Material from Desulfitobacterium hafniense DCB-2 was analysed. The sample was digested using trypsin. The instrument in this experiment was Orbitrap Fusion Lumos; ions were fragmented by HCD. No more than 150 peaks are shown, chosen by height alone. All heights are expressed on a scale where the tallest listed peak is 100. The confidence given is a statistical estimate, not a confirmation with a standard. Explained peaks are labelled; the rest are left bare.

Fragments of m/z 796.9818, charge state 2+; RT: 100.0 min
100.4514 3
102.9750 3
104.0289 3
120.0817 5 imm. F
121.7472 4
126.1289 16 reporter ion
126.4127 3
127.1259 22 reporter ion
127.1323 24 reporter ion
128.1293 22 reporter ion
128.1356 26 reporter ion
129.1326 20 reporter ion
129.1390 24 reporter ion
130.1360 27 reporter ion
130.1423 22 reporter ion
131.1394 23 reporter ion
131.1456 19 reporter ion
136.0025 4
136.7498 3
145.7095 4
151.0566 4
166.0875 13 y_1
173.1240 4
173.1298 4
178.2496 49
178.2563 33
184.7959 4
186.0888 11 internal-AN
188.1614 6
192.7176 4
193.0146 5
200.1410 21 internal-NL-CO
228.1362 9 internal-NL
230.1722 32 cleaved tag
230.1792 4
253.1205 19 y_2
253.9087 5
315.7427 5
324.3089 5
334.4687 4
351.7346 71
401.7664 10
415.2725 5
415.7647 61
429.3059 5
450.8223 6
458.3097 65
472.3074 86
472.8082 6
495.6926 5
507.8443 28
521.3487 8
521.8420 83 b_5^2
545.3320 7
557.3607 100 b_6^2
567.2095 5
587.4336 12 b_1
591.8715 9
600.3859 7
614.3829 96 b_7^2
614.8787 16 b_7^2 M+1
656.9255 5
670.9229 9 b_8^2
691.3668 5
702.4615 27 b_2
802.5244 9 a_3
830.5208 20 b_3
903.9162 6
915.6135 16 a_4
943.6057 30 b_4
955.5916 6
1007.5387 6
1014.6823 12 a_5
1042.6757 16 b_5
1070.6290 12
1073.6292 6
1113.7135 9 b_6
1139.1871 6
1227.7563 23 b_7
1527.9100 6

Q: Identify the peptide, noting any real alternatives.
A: [+229.1629]-K[+229.1629]DQLVANLSF
Chance of being right: 99%
Alternatives: n/a

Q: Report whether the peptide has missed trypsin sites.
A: Missed after K1; count 1.

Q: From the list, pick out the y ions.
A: y1 and y2.

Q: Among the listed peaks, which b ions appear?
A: b1, b2, b3, b4, b5, b6, b7 and b8.